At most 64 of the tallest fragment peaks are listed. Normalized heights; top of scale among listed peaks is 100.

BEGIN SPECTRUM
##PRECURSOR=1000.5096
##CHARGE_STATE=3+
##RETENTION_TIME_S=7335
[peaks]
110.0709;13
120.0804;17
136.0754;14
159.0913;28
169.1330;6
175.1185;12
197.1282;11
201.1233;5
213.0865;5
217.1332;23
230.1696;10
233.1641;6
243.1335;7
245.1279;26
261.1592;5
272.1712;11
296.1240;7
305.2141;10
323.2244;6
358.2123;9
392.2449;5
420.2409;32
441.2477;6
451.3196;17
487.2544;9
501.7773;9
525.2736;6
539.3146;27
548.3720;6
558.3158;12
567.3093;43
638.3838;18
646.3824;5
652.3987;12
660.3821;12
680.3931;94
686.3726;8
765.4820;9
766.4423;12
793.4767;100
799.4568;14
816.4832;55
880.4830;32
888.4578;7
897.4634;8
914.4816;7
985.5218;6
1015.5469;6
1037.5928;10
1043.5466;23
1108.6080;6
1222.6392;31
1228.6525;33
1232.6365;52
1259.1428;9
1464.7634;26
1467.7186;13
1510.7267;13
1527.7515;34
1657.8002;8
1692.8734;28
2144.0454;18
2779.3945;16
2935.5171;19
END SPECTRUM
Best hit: (tmtpro)-DFLLPFLEEPM(ox)DTEADLQFRPR
Match confidence: high, 90%
Chemical formula: C130[13C]7H208N30[15N]2O41S; Calculated monoisotopic mass: 2998.5071 Da; Precursor error: -0.0 ppm; Bonds covered: 10 of 21; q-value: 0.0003; Taxon: Mus musculus; Neutral mass: 2998.507 Da; Residues whose order the peaks leave open: P5-F6, L7-D12, T13-E14, A15-D16, L17-R20
Fragment ions:
b4: 793.4767
b3: 680.3931
y6: 816.4832
y10: 1232.6365
b2: 567.3093
y13-CH4SO: 1527.7515
b1: 420.2409
a2: 539.3146
int. PF: 245.1279
int. PF-CO: 217.1332
immonium F: 120.0804
y6-NH3: 799.4568
y1: 175.1185
a3: 652.3987
y4-NH3: 558.3158
y2: 272.1712
b6: 1037.5928
tag ion: 305.2141
int. LPF: 358.2123
y8++: 501.7773
a4: 765.4820
int. PFLE: 487.2544
y5-NH3: 686.3726
int. LE: 243.1335
y7-NH3: 914.4816
y8-NH3: 985.5218
int. FL-CO: 233.1641
int. FL: 261.1592
a1: 392.2449

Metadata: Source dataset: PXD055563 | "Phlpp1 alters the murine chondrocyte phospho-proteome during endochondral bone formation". The sample was obtained from Mus musculus. The sample: material: chondrocytes; extract: total protein (unenriched); fraction: 04. Protease used: trypsin. Acquired on Orbitrap Fusion Lumos.